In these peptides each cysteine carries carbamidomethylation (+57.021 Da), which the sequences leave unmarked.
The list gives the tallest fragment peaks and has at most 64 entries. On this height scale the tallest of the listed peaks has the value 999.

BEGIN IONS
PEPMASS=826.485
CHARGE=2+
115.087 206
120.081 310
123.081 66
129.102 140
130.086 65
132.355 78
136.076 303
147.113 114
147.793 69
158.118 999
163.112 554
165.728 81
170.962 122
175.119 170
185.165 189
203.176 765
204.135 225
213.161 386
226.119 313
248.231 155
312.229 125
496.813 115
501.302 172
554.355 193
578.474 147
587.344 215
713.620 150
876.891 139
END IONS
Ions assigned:
147.11	y1+
204.14	y2+
501.30	y5+
213.16	b2+
312.23	b3+
554.36	b5+
129.10	y1-H2O+
130.09	y1-NH3+
185.17	a2+
Peptide call: VLVLELIDQQPTVGK
ID confidence: 90%
Competing matches: nothing close
Formula: C75H130N18O23
Calculated mass: 1650.9556 Da
Share of listed intensity explained: 24%
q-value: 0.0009
Observed mass: 1650.955 Da
Residues the ladder does not order: V1-L2, L4-E5, L6-Q10, P11-V13

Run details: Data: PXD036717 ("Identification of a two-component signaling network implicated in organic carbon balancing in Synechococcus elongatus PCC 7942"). Species of origin: Synechococcus elongatus PCC 7942 = FACHB-805. The sample: strain: PCC 7942; material: cells; genotype: sucrose export strain (CscB-SPS); extract: streptavidin-enriched biotinylated proteins; comparison: ManS-APEX2 bait versus parent strain without fusion. Peptides were generated by digestion with trypsin. The mass spectrometer was Q Exactive. The peak lists were processed by MaxQuant, which moves fragments of known charge to their 1+ m/z.